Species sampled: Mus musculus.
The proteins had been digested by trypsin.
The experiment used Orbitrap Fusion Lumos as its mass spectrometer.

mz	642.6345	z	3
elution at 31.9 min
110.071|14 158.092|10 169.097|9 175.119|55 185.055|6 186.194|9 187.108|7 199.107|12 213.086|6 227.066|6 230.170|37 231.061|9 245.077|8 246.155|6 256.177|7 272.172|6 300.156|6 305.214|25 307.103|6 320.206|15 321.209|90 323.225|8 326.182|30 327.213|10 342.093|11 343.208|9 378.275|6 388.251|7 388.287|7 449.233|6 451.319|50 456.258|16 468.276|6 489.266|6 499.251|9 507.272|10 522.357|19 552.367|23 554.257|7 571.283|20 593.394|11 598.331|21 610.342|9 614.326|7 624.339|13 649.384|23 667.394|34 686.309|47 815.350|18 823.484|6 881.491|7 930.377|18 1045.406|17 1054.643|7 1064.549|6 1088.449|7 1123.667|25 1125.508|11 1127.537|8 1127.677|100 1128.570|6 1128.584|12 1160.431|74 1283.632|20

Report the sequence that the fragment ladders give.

The precursor, m/z 642.6345 with charge state 3+, has neutral mass 1924.882 Da.

y ladder, starting at 19.018 for water plus a proton, read from the C-terminus:
y1 451.319: +432.301 = K(+304.21)
y2 552.367: +101.048 = T
y3 667.394: +115.027 = D
y5 881.491: +214.097 = tentatively D + V, order unknown
Interval from the last y ion to the full peptide (MH+): 1044.40 = an unassigned stretch

From a start of one proton (1.007), the b ions read from the N-terminal end:
b2 256.177: +255.170 = tentatively R + V, order unknown
b3 327.213: +71.036 = A
b4 456.258: +129.045 = E
b5 571.283: +115.025 = D
b6 686.309: +115.026 = D
b7 815.350: +129.041 = E
b8 930.377: +115.027 = D
b9 1045.406: +115.029 = D
b10 1160.431: +115.025 = D

Across the two ladders, b 1160.431 to the complement of y 667.394: 99.07 = V

That gives <gap 255.170>AEDDEDDDVDTK[TMTpro]; these steps do not settle the rest.

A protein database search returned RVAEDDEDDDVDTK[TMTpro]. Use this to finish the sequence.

The gap of 255.170 is RV, calculated 255.170.
Calculated mass 1924.882 Da; observed 1924.882 Da.

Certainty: near certain
Fragment matches: 451.32 y1; 552.37 y2; 667.39 y3; 881.49 y5; 256.18 b2; 327.21 b3; 456.26 b4; 571.28 b5; 686.31 b6; 815.35 b7; 930.38 b8; 1045.41 b9; 1160.43 b10; 649.38 y3-H2O; 554.26 b5-NH3; 300.16 internal VAE; 305.21 cleaved tag